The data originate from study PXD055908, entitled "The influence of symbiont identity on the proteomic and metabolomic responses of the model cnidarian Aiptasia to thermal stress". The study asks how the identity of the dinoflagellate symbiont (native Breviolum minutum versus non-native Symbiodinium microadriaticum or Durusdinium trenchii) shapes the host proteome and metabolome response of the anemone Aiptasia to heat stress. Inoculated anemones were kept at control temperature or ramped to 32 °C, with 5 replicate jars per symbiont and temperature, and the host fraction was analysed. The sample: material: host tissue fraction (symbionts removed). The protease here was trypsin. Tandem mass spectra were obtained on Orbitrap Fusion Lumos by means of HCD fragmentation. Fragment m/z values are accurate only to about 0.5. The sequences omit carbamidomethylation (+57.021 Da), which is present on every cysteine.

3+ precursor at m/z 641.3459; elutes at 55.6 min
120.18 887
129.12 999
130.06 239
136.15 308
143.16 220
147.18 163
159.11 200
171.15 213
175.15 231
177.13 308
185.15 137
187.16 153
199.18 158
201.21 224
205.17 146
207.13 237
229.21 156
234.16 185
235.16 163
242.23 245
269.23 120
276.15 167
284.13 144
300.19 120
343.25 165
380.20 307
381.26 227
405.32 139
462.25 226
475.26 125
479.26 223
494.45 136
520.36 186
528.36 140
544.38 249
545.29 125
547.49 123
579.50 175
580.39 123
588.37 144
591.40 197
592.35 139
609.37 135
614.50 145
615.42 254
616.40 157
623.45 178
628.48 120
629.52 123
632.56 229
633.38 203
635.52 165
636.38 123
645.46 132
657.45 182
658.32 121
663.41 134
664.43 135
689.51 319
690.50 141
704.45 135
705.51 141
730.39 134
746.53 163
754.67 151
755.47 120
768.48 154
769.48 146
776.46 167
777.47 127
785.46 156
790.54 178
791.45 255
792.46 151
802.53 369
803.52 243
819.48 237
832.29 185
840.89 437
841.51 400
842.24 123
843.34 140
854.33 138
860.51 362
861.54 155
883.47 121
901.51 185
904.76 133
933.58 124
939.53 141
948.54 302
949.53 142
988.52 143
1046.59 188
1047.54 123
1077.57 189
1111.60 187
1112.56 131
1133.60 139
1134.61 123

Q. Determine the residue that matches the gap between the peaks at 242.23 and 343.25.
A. Difference 101.02, in line with threonine (T) (residue mass 101.05).

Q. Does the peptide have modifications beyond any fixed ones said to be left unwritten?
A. The answer is no.

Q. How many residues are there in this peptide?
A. It contains 16 residues.

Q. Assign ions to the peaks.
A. 136.15 = immonium Y, 175.15 = y1, 242.23 = b2, 276.15 = y2, 343.25 = b3, 405.32 = y3, 520.36 = y4, 635.52 = precursor-18^3, 645.46 = b11^2, 746.53 = y6, 790.54 = y13^2, 840.89 = y14^2, 860.51 = y7, 861.54 = y7 M+1, 988.52 = y8

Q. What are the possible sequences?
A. LKTAYEDLKNLIDETR
Estimated confidence: 99%